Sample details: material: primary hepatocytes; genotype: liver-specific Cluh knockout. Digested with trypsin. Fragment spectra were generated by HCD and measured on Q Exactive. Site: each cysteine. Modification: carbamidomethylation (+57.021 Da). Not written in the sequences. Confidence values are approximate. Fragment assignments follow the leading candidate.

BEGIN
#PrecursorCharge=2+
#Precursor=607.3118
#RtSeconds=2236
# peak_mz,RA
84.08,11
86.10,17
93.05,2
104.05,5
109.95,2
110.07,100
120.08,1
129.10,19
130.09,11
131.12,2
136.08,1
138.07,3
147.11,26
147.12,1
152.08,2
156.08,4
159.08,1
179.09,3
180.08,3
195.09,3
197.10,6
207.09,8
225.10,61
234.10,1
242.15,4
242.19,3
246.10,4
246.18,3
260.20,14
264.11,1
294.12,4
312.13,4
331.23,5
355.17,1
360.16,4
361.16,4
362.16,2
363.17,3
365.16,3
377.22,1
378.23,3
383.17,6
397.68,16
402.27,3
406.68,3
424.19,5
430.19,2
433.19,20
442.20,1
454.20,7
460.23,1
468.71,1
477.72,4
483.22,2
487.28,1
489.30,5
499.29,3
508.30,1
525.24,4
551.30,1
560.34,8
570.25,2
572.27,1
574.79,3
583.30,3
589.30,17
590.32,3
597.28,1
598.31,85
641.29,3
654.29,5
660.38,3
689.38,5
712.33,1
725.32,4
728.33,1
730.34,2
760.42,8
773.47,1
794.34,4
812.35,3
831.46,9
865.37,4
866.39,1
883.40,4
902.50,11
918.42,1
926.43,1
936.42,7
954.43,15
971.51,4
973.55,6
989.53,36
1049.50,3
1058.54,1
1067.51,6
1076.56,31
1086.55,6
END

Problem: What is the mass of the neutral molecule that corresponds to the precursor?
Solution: Evaluating 2 × (m/z − 1.00728) gives 1212.609 Da.

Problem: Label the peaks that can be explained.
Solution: {"y1 +K": 147.11, "y2 +L": 260.20, "y3 +A": 331.23, "y4 +A": 402.27, "y5 +S": 489.30, "y6 +A": 560.34, "y7 +E": 689.38, "y8 +A": 760.42, "y9 +A": 831.46, "y10 +A": 902.50, "y11 +S": 989.53, "y12 +S": 1076.56, "b2 +HS": 225.10, "b3 +S": 312.13, "b4 +A": 383.17, "b5 +A": 454.20, "b6 +A": 525.24, "b7 +E": 654.29, "b8 +A": 725.32, "b8²⁺": 363.17, "b9 +S": 812.35, "b9²⁺": 406.68, "b10²⁺ +A": 442.20, "b11 +A": 954.43, "b11²⁺": 477.72, "b12 +L": 1067.51, "y1-H2O": 129.10, "y1-NH3": 130.09, "y2-H2O": 242.19, "y11-H2O": 971.51, "y12-H2O": 1058.54, "b2-H2O": 207.09, "b3-H2O": 294.12, "b4-H2O": 365.16, "b9-H2O": 794.34, "b9-H2O²⁺": 397.68, "b10-H2O": 865.37, "b10-H2O²⁺": 433.19, "b11-H2O": 936.42, "b11-H2O²⁺": 468.71, "b12-H2O": 1049.50, "a2": 197.10, "a4": 355.17, "a11": 926.43, "parent-H2O²⁺": 598.31, "int(SA)": 159.08, "immonium K-NH3": 84.08, "immonium L/I": 86.10, "immonium H": 110.07}

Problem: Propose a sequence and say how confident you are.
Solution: HSSAAAEASAALK
ID confidence: 99%
Runners-up: none

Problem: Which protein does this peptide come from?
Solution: Alanine aminotransferase 2 (Gpt2, Q8BGT5), residues 24 to 36.

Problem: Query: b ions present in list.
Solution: b2, b3, b4, b5, b6, b7, b8, b9, b10, b11 and b12.

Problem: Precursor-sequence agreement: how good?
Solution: Against the calculated m/z of 607.3122, the error is -0.7 ppm.